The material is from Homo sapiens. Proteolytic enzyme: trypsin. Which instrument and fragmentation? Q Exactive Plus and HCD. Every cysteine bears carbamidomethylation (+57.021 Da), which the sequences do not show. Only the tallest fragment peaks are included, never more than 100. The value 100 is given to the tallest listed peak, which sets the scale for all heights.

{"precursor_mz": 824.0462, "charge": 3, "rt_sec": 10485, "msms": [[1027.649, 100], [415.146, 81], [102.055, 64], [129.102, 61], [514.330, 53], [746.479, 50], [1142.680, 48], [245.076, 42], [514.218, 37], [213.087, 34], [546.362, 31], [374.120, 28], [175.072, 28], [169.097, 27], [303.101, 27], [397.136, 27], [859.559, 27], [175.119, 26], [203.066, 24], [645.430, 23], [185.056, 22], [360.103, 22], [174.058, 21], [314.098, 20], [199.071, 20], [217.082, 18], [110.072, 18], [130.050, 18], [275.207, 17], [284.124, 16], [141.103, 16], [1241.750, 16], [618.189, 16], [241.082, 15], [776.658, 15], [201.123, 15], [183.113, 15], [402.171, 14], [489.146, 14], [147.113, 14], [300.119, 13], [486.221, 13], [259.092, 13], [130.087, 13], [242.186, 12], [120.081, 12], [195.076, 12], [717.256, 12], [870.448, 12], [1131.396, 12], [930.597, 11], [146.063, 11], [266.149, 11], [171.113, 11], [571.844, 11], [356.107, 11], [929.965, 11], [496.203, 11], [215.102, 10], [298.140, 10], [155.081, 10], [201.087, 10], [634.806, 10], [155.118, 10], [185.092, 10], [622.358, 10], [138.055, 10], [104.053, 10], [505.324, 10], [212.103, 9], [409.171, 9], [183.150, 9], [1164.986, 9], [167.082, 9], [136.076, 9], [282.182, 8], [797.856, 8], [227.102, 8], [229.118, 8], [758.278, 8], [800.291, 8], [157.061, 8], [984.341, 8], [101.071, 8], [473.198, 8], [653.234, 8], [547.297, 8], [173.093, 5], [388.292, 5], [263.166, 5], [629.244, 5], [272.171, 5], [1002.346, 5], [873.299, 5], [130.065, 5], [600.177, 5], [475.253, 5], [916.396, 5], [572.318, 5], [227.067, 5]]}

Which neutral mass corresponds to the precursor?
2469.117 Da. Working: subtract the proton mass 1.00728 from the m/z, then multiply by 3.

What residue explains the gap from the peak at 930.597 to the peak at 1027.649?
That is a gap of 97.052, so it matches proline (P) (residue mass 97.053).

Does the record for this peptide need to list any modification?
Yes, namely phosphorylation on T4.

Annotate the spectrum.
102.055: imm. E
129.102: y1-H2O
130.087: y1-NH3
147.113: y1
175.072: a2
185.056: b2-H2O
203.066: b2
275.207: y2
282.182: int PAL
284.124: int DPA
314.098: b3-H2O
356.107: int EDE-H2O
360.103: int DED
374.120: int EDE
388.292: y3
415.146: b4-H3PO4
489.146: int DEDE
505.324: y10-H2O²⁺
514.218: b5-H3PO4
514.330: y10²⁺
546.362: y5
571.844: y11²⁺
629.244: b6-H3PO4
645.430: y6
746.479: y7
758.278: b7-H3PO4
859.559: y8
929.965: y17²⁺
930.597: y9
1002.346: b9-H3PO4
1027.649: y10
1131.396: b10-H3PO4
1142.680: y11
1241.750: y12

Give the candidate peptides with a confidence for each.
DSET(+79.97)VDEDEEVDPALTVGTIKK, probable; else DS(+79.97)ETVDEDEEVDPALTVGTIKK, unlikely

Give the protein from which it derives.
Protein RRP5 homolog (PDCD11, Q14690), residues 1009 to 1030.

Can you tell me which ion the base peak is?
The ion at m/z 1027.649 is y10, corresponding to the last 10 residues (PALTVGTIKK), charge 1+.

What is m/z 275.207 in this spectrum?
The ion observed at m/z 275.207 is y2. It represents the last 2 residues (KK), charge 1+.